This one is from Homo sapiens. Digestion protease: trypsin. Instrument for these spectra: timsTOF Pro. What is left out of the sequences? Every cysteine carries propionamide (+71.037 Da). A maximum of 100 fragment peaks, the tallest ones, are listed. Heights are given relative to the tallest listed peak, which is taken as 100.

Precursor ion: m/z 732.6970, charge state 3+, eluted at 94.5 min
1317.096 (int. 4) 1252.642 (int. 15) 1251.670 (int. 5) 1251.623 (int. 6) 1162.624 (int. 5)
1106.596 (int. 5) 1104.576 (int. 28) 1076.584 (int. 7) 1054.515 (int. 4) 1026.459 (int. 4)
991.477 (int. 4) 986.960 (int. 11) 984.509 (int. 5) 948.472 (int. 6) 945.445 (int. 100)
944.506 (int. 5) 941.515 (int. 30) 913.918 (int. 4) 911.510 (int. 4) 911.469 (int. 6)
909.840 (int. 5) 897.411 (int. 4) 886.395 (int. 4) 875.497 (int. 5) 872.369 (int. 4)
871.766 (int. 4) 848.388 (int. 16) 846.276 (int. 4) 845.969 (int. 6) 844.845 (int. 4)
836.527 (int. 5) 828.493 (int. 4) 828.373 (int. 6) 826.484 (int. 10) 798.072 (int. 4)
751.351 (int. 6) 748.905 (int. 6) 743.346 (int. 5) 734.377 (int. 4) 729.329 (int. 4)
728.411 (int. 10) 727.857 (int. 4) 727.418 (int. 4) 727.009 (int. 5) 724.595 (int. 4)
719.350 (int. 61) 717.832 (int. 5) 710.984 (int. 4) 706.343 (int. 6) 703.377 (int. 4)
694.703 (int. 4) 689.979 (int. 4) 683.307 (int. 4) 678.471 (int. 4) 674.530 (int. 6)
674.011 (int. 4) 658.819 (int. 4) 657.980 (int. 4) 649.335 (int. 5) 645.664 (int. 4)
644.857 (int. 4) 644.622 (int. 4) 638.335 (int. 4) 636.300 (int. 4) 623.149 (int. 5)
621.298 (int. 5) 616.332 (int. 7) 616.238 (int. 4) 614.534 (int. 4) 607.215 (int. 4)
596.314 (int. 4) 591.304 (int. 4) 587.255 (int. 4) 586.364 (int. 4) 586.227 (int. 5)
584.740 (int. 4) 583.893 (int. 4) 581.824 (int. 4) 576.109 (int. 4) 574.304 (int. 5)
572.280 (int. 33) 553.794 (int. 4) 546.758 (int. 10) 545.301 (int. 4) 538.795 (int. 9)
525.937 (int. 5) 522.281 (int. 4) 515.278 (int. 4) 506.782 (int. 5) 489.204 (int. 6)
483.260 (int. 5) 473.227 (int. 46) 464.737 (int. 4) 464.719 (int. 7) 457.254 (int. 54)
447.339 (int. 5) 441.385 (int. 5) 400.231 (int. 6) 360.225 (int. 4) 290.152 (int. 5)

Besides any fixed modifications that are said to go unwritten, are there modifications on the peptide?
Negative.

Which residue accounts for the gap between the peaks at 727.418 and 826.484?
The match is valine (V): gap 99.066, residue mass 99.068.

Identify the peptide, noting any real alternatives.
ILYSHLVDYFPEFDGPQR (99%)

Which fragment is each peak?
400.231: y3
457.254: y4
473.227: y8^2
546.758: y9^2
572.280: y5
719.350: y6
727.418: b6
826.484: b7
848.388: y7
941.515: b8
945.445: y8
1076.584: a9
1104.576: b9